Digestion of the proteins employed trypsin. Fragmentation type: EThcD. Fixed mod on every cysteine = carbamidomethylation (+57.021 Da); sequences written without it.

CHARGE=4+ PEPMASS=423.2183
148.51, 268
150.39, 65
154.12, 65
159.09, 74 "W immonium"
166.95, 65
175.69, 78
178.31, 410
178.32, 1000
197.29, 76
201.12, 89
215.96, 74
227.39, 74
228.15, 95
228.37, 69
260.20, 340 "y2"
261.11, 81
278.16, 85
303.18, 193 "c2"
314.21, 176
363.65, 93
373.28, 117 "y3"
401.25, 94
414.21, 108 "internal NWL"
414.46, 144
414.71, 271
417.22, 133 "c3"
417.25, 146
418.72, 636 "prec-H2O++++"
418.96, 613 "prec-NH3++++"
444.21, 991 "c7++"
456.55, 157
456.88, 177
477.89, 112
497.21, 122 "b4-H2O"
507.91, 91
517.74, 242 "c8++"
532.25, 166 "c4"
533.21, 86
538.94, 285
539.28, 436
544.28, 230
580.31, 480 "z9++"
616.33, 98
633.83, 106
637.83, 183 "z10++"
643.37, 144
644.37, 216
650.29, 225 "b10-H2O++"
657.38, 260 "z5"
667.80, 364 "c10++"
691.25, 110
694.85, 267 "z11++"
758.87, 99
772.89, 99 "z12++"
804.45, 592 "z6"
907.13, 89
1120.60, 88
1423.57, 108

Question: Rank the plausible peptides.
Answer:
- ERNDAFHFNWLLK (near certain, 99%)

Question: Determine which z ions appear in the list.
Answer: z5, z6, z9, z10, z11 and z12.